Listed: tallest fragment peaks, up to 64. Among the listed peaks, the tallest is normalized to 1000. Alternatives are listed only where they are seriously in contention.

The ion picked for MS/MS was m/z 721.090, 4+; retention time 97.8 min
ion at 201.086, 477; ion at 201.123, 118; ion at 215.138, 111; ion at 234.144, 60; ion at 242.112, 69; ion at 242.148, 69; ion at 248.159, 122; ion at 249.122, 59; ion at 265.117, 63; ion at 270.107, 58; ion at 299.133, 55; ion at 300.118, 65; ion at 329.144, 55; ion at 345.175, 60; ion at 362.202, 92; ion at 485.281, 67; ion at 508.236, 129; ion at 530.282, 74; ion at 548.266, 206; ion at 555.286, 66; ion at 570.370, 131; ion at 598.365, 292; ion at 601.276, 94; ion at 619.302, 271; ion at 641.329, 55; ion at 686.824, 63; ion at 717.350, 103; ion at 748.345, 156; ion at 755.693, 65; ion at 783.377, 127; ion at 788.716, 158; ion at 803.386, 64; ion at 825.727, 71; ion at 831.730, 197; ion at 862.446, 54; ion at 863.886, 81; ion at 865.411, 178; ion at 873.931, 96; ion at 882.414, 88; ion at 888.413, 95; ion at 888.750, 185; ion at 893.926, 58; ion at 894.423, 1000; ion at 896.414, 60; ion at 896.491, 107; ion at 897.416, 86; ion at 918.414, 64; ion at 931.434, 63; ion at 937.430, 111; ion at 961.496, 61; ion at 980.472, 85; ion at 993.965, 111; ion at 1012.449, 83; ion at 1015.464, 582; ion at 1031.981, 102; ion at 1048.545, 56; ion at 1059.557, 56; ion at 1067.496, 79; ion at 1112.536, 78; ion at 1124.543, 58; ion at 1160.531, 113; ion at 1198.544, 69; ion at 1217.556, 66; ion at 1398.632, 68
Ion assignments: 248.159 y2 +TK, 362.202 y3 +N, 548.266 y5 +GE, 619.302 y6 +A, 748.345 y7 +E, 717.350 y19(3+), 755.693 y20(3+) +D, 788.716 y21(3+) +V, 831.730 y22(3+) +E, 865.411 y23(3+) +T, 894.423 y24(3+) +S, 201.086 b2 +AE, 937.430 b17(2+), 993.965 b18(2+) +L, 1067.496 b19(2+) +F, 345.175 y3-NH3, 270.107 b3-H2O, 215.138 internal TL, 329.144 internal VDN
Possible identities:
1) AESTEVDNDLARRDAETLFEAGENTK, 0.99
Elemental formula: C118H189N35O49 | Monoisotopic mass: 2880.3373 Da | Protein match: Annexin (LOC115592787, A0A671XRZ8) | Residues: 189-214 | Neutral mass: 2880.331 Da | Order not fixed by the main ion series: A1-E2, N8-T17, G22-E23, T25-K26

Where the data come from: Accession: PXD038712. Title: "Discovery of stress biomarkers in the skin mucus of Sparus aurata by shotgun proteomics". Sample organism: Sparus aurata. The sample: material: skin mucus; treatment: hypoxia. Digested with trypsin. Source instrument: Q Exactive.